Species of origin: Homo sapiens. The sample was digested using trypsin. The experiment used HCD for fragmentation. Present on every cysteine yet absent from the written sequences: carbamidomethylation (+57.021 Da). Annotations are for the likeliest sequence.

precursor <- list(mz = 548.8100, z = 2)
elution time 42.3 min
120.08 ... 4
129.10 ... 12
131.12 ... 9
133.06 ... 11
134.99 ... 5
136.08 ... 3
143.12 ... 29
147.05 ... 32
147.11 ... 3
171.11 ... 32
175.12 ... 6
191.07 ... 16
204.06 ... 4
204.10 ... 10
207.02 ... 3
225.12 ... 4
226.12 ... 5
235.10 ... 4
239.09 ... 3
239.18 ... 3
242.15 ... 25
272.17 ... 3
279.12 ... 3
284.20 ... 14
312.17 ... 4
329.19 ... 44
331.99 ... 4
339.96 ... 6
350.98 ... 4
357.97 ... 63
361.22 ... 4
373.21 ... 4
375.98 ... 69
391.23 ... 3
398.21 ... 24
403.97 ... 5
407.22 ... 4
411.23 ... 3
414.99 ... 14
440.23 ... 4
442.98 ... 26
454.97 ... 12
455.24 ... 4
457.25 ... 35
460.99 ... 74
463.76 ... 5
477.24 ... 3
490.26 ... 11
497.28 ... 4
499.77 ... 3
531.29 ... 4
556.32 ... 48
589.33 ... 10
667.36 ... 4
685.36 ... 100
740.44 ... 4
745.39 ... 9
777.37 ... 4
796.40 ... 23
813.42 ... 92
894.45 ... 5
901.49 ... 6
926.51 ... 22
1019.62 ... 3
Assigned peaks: [(143.12, "a2"), (171.11, "b2"), (175.12, "y1"), (242.15, "internal LQ"), (272.17, "y2"), (284.20, "b3"), (312.17, "y3-NH3"), (329.19, "y3"), (407.22, "y7 2+"), (440.23, "y4-NH3"), (457.25, "y4"), (463.76, "y8 2+"), (556.32, "y5"), (685.36, "y6"), (796.40, "y7-NH3"), (813.42, "y7"), (926.51, "y8")]
Likeliest peptide: GLLQQ(+0.98)VQGPR (0.99)
Modifications: deamidation on Q5 | Molecular formula: C47H81N15O15 | Calculated mass: 1095.6037 Da | Explained intensity: 48% | Protein match: Transmembrane protein 214 (TMEM214, Q6NUQ4) | Measured neutral mass: 1095.605 Da | Order not fixed by the main ion series: G1-L2